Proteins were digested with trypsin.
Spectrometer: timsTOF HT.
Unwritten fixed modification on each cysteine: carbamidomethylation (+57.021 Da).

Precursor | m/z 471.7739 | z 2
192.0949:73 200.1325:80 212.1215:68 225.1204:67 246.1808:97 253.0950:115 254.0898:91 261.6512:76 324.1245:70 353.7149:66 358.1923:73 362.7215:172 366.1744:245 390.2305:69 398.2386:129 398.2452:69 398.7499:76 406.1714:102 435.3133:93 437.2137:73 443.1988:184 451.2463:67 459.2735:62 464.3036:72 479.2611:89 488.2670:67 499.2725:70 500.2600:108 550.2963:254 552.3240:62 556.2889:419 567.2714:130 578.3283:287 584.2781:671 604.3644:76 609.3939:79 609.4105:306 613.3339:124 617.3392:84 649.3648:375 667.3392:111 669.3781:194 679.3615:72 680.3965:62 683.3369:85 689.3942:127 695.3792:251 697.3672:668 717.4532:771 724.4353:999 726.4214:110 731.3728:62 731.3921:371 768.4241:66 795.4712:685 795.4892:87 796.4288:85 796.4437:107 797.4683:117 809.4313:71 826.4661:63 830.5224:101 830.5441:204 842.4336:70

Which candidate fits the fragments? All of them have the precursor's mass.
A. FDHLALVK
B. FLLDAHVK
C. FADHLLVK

Chosen: C (FADHLLVK). Looking at matched b and y ions, we get 6 for A, 5 for B and 9 for C.

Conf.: near certain, 98%
Marked peaks: [(246.1808, "y2+"), (353.7149, "y6-H2O++"), (362.7215, "y6++"), (366.1744, "int DHL"), (398.2386, "y7++"), (437.2137, "int ADHL"), (479.2611, "int DHLL"), (556.2889, "a5+"), (584.2781, "b5+"), (609.4105, "y5+"), (679.3615, "b6-H2O+"), (697.3672, "b6+"), (724.4353, "y6+"), (795.4712, "y7+"), (796.4288, "b7+")]